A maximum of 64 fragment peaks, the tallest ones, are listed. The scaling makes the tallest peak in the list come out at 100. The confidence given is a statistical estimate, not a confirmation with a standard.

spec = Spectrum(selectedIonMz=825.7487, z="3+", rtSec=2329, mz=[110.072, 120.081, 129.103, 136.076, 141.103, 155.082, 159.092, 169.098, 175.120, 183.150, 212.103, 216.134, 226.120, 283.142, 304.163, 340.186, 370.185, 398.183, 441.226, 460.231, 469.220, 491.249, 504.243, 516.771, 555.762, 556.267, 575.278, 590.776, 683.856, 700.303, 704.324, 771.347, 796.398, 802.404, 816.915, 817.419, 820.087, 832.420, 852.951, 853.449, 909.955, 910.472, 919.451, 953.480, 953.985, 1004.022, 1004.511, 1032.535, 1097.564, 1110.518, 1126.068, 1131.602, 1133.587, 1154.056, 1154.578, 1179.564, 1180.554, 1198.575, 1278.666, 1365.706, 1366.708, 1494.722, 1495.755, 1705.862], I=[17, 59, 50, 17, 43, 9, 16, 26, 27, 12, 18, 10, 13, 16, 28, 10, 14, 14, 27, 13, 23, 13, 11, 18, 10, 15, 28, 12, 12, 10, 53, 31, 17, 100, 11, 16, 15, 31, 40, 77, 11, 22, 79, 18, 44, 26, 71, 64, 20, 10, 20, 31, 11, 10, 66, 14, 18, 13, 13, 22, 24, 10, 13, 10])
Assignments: 175.120: y1, 304.163: y2, 504.243: y4, 575.278: y5, 704.324: y6, 832.420: y7, 919.451: y8, 460.231: y8²⁺, 1032.535: y9, 516.771: y9²⁺, 1131.602: y10, 1278.666: y11, 1365.706: y12, 852.951: y15²⁺, 909.955: y16²⁺, 953.480: y17²⁺, 1004.022: y18²⁺, 1154.056: y21²⁺, 169.098: b2, 226.120: b3, 283.142: b4, 469.220: b5, 771.347: b8, 1110.518: b11, 1179.564: b12-H2O, 141.103: a2, 441.226: a5, 155.082: int(PG), 212.103: int(NP), 216.134: int(SK), 340.186: int(PLE), 398.183: int(PGGW), 120.081: imm(F), 159.092: imm(W), 853.449: y15²⁺ 13C, 1366.708: y12 13C
Match: APGGWTSNPLESFVLSKEAAEER
Confidence in the match: almost certain, 99%
Modifications: none
Chemical formula: C109H167N29O37
Intensity explained: 59%
Backbone bonds with an ion: 18 of 22
Source protein: UPF0324 membrane protein DVU_0943 (DVU_0943, Q72DI6)
Position in protein: 103-125
Observed mass: 2474.224 Da

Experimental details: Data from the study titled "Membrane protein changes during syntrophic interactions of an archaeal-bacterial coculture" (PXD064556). Organisms in this study: Nitratidesulfovibrio vulgaris str. Hildenborough and Methanococcus maripaludis S2. Recorded for this sample: material: whole cells; medium: CCMA medium, anaerobic, 37 °C; time: stationary phase. Proteolysis was carried out with trypsin. Acquired on Orbitrap Exploris 480 with HCD.